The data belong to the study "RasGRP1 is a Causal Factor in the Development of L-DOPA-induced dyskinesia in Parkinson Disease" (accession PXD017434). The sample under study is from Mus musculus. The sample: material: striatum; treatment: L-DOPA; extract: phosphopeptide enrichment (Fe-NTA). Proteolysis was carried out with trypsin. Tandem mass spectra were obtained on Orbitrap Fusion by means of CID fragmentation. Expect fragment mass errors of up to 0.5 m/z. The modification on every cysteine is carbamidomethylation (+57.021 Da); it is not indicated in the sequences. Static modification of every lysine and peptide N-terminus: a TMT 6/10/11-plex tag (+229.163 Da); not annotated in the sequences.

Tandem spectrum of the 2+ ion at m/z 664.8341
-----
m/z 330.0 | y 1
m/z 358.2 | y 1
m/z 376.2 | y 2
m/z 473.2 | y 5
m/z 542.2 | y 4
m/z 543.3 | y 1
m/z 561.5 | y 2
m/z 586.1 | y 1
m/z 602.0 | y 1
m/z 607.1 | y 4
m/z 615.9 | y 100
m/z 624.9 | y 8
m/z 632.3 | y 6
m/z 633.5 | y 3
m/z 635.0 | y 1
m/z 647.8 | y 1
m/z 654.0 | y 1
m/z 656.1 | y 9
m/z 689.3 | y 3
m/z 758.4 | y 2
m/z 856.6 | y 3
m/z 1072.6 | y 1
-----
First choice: QDS(ph)QGQK (prob. 99%)
Mods: phosphorylation on S3 | Chemical formula: C46[13C]8H92N13[15N]2O21P | Precursor error: -0.2 ppm | Explained intensity: 80% | Species: Mus musculus
Fragment assignments:
376.2	y1
473.2	b2
542.2	b3-H3PO4
561.5	y3
615.9	parent-H3PO4^2+
656.1	parent-H2O^2+
689.3	y4
758.4	y5-H3PO4
856.6	y5